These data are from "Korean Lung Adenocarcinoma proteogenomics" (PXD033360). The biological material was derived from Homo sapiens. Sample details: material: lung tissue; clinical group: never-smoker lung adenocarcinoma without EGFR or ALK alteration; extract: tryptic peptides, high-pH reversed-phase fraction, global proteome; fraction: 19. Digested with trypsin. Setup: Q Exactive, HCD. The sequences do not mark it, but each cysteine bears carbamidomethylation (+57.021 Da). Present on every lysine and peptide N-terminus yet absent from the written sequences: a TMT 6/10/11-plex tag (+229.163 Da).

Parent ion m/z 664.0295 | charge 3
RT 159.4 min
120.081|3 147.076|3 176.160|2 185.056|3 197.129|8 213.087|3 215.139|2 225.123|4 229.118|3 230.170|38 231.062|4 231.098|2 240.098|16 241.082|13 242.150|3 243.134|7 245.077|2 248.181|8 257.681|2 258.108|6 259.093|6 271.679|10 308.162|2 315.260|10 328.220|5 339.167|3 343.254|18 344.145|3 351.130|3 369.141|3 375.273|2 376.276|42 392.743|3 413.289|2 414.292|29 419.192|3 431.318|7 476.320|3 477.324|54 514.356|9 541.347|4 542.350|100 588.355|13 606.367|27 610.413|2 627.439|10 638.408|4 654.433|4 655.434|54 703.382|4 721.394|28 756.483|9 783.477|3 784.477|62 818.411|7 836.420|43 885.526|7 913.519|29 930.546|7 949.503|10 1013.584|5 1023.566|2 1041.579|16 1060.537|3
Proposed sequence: IAQLEEQLDN(deam)ETK
Est. probability: 0.99
Other possibilities: none
PTMs: deamidation on N10; Formula: C80[13C]8H146N18[15N]2O31; Calculated monoisotopic mass: 1989.0672 Da; Precursor mass error: -0.3 ppm; Backbone bonds with an ion: 12 of 12; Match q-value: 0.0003; From protein: Myosin-9 (MYH9, P35579); Species: Homo sapiens; Order not shown by the fragments: none
Explained peaks: 213.087 -> int ET-H2O | 215.139 -> int LE-CO | 225.123 -> int LE-H2O | 229.118 -> int LD | 230.170 -> cleaved tag | 231.062 -> int DN(deam) | 231.098 -> int ET | 240.098 -> int EQ-H2O | 241.082 -> int EE-H2O | 242.150 -> int QL | 243.134 -> int LE | 245.077 -> int N(deam)E | 258.108 -> int EQ | 259.093 -> int EE | 315.260 -> a1 | 343.254 -> b1 | 344.145 -> int LDN(deam) | 376.276 -> y1 | 414.292 -> b2 | 477.324 -> y2 | 514.356 -> a3 | 542.350 -> b3 | 588.355 -> y3-H2O | 606.367 -> y3 | 627.439 -> a4 | 638.408 -> b4-NH3 | 655.434 -> b4 | 703.382 -> y4-H2O | 721.394 -> y4 | 756.483 -> a5 | 784.477 -> b5 | 818.411 -> y5-H2O | 836.420 -> y5 | 885.526 -> a6 | 913.519 -> b6 | 949.503 -> y6 | 1013.584 -> a7 | 1023.566 -> b7-H2O | 1041.579 -> b7 | 1060.537 -> y7-NH3